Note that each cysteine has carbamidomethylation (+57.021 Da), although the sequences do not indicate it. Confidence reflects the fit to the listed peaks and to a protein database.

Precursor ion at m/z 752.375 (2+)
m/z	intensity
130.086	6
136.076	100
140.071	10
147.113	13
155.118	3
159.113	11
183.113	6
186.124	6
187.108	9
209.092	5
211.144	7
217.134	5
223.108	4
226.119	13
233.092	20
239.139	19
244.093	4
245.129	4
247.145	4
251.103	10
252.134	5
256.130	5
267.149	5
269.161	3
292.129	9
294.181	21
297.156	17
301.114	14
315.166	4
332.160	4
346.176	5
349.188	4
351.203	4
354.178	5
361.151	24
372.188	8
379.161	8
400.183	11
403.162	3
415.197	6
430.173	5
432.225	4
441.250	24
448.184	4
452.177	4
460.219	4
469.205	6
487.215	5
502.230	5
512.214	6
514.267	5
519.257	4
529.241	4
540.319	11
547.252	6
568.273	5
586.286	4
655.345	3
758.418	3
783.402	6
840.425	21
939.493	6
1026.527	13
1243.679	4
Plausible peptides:
1. GAYSVSVGGADVFFK, 99%
Chemical formula: C70H102N16O21 | Calculated monoisotopic mass: 1502.7405 Da | Explained intensity: 60% | Bond coverage: 11 of 14 | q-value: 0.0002 | From protein: Pentraxin family member (CRP, F6PZG1) | Taxon: Equus caballus | Neutral mass: 1502.735 Da | Residues whose order the peaks leave open: G1-Y3, G9-A10
Ion assignments:
130.086	6	y1-NH3
136.076	100	imm. Y
140.071	10	unassigned
147.113	13	y1
155.118	3	unassigned
159.113	11	int SV-CO
183.113	6	unassigned
186.124	6	unassigned
187.108	9	int SV
209.092	5	unassigned
211.144	7	unassigned
217.134	5	unassigned
223.108	4	int YS-CO
226.119	13	unassigned
233.092	20	int YS-H2O
239.139	19	unassigned
244.093	4	int GAD
245.129	4	unassigned
247.145	4	int VF
251.103	10	int YS
252.134	5	unassigned
256.130	5	unassigned
267.149	5	unassigned
269.161	3	unassigned
292.129	9	b3
294.181	21	y2
297.156	17	unassigned
301.114	14	int GGAD
315.166	4	unassigned
332.160	4	unassigned
346.176	5	unassigned
349.188	4	unassigned
351.203	4	unassigned
354.178	5	unassigned
361.151	24	b4-H2O
372.188	8	unassigned
379.161	8	b4
400.183	11	unassigned
403.162	3	unassigned
415.197	6	unassigned
430.173	5	unassigned
432.225	4	unassigned
441.250	24	y3
448.184	4	unassigned
452.177	4	unassigned
460.219	4	b5-H2O
469.205	6	unassigned
487.215	5	unassigned
502.230	5	unassigned
512.214	6	unassigned
514.267	5	unassigned
519.257	4	unassigned
529.241	4	unassigned
540.319	11	y4
547.252	6	b6-H2O
568.273	5	unassigned
586.286	4	unassigned
655.345	3	y5
758.418	3	unassigned
783.402	6	y7
840.425	21	y8
939.493	6	y9
1026.527	13	y10
1243.679	4	unassigned

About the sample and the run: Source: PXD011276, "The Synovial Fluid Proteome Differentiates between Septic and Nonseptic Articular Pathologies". Taxon: Equus caballus. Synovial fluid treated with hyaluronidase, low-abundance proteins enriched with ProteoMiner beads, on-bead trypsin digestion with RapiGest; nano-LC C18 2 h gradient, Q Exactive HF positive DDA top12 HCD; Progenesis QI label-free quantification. Conditions of this sample: material: synovial fluid; health: osteoarthritis; extract: ProteoMiner low-abundance protein enrichment, on-bead tryptic digest. The sample was digested using trypsin.